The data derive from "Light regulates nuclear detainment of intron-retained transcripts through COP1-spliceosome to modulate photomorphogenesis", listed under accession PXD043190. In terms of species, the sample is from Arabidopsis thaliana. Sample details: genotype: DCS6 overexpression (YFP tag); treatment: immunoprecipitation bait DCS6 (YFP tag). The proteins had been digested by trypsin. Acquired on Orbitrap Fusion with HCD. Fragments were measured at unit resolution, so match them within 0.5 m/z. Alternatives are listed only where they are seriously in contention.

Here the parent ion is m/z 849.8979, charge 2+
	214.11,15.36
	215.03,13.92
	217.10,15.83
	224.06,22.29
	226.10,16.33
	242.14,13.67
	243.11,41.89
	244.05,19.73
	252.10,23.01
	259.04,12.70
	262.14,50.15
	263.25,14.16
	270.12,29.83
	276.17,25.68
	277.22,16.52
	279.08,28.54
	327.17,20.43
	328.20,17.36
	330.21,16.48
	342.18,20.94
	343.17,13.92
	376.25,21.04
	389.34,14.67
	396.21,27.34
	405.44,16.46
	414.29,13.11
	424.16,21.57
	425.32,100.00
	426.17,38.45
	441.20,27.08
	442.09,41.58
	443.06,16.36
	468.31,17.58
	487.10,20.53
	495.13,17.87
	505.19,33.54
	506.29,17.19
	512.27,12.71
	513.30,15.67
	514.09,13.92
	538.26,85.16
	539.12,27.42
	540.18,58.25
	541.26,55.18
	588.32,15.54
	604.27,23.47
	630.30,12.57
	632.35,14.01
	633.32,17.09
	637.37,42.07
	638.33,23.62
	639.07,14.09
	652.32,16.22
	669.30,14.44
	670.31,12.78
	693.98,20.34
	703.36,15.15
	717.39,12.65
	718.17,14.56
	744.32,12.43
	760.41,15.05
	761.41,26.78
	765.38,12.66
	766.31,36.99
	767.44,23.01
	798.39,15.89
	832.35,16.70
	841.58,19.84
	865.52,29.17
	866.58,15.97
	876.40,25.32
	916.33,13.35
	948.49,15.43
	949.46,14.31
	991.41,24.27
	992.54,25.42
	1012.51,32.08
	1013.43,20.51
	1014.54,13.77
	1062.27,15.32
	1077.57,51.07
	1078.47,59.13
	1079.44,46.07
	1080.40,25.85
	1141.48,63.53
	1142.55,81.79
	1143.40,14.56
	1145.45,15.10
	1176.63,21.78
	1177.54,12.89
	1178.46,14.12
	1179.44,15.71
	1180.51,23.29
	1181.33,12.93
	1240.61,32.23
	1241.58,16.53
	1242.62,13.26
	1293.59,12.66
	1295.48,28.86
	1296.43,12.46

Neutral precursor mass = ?
(m/z − 1.00728) × 2 = 1697.781 Da.

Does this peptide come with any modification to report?
Yes, it is modified: oxidation on M8.

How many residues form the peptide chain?
It has 15 residues.

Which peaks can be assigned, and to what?
| m/z | ion |
|---|---|
| 262.14 | y(2) |
| 425.32 | y(3) |
| 538.26 | y(4) |
| 637.37 | y(5) |
| 766.31 | y(6) |
| 865.52 | y(7) |
| 1012.51 | y(8) |
| 1141.48 | y(9) |
| 1240.61 | y(10) |
| 217.10 | b(2) |
| 270.12 | b(3)-H2O |
| 327.17 | b(4)-H2O |
| 441.20 | b(5)-H2O |
| 442.09 | b(5)-NH3 |
| 540.18 | b(6)-H2O |
| 669.30 | b(7)-H2O |
| 916.33 | b(9)-NH3 |
| 426.17 | y(3) 13C |
| 443.06 | b(5)-NH3 13C |
| 539.12 | y(4) 13C |
| 767.44 | y(6) 13C |
| 866.58 | y(7) 13C |
| 1013.43 | y(8) 13C |
| 1241.58 | y(10) 13C |

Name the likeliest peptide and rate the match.
ESAGNVEM[+15.9949]VEVIYDK
Reliability: high, 99%

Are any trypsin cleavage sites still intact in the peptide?
None present.

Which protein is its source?
29 kDa ribonucleoprotein, chloroplastic (CP29A, Q43349), residues 120 to 134; number of other genes with the same peptide: 5.

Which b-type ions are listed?
b2.

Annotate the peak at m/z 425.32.
Peak m/z 425.32 -> y(3): the last 3 residues (YDK), charge 1+.